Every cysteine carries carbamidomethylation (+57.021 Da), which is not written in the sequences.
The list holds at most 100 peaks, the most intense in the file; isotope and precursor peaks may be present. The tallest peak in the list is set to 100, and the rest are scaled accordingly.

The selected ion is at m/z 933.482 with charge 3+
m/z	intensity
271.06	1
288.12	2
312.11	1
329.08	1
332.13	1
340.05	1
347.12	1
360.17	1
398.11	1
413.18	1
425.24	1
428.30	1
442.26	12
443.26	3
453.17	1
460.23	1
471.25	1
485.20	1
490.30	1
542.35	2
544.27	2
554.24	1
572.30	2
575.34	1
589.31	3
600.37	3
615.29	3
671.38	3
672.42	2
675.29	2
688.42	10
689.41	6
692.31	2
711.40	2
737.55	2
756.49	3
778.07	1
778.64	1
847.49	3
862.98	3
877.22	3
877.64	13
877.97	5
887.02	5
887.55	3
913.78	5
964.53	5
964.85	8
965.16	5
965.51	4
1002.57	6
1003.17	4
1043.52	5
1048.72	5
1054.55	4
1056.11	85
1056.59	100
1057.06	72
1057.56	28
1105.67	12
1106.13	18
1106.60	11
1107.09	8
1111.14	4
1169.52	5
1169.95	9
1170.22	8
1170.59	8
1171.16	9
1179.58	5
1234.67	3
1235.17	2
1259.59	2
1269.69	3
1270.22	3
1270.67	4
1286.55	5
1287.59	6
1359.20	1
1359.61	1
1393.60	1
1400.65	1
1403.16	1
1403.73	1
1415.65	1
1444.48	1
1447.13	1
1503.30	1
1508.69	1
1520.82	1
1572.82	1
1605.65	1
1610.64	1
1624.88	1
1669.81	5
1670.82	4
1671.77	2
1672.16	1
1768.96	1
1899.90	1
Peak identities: y4+ = 442.26, b5+ = 589.31, b6-NH3+ = 671.38, b6+ = 688.42, b6+ iso1 = 689.41, y21+++ = 737.55, y14-H2O++ = 756.49, y17-H2O++ = 877.64, y20++ = 1056.11, y21++ = 1105.67, y22++ or b22-H2O++ = 1169.95
Suggested sequence: LFAQEVPEIANGMIEIMGAARDPGLR (prob. 90%)
Mods: none
Elemental formula: C122H200N34O37S2
Residues whose order the peaks leave open: L1-E5, P7-D22, P23-R26

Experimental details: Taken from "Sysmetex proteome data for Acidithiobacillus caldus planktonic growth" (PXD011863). Species: Acidithiobacillus caldus. Recorded for this sample: material: planktonic cells. Enzyme used for proteolysis: trypsin. For these measurements the instrument was LTQ Orbitrap Elite. The fragment scans are low resolution (about ±0.5 m/z).